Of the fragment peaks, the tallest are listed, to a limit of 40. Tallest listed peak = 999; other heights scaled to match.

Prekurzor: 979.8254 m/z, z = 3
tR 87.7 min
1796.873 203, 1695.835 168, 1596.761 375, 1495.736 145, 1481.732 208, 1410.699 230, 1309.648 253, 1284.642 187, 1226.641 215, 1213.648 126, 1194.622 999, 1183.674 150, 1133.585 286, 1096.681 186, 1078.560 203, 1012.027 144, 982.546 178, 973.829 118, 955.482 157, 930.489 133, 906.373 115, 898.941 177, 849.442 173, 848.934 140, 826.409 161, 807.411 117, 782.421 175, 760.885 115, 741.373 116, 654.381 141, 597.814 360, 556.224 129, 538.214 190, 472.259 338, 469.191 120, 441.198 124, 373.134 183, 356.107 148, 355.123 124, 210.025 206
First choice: QEDLSVGSVLLTVN[+0.9840]ATDPDSLQHQTIR
Confidence: probable
Modified residues: deamidation on N14
Theoretical neutral mass: 2936.4727 Da
Mass error: -6.2 ppm
Intensity explained: 63%
Bond coverage: 14 of 26
Protein's organism: Homo sapiens
Identified fragments:
1796.873 203 "y16", 1695.835 168 "y15", 1596.761 375 "y14", 1495.736 145 "n/a", 1481.732 208 "y13", 1410.699 230 "y12", 1309.648 253 "y11", 1284.642 187 "n/a", 1226.641 215 "y23^2+", 1213.648 126 "n/a", 1194.622 999 "y10", 1183.674 150 "n/a", 1133.585 286 "y21^2+", 1096.681 186 "n/a", 1078.560 203 "n/a", 1012.027 144 "y18^2+", 982.546 178 "y8", 973.829 118 "precursor-H2O^3+", 955.482 157 "y17^2+", 930.489 133 "n/a", 906.373 115 "n/a", 898.941 177 "y16^2+", 849.442 173 "n/a", 848.934 140 "n/a", 826.409 161 "n/a", 807.411 117 "n/a", 782.421 175 "y6", 760.885 115 "n/a", 741.373 116 "y13^2+", 654.381 141 "n/a", 597.814 360 "y10^2+", 556.224 129 "b5-NH3", 538.214 190 "n/a", 472.259 338 "n/a", 469.191 120 "b4-NH3", 441.198 124 "n/a", 373.134 183 "b3", 356.107 148 "b3-NH3", 355.123 124 "b3-H2O", 210.025 206 "n/a"

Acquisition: Source organism: Homo sapiens. Experimental condition: material: lung tissue; clinical group: adjacent non-malignant lung tissue; method: nanoLC-MS/MS, Q Exactive Plus, data-dependent, label-free. The protein sample was treated with trypsin for digestion. Fragmentation was done with HCD.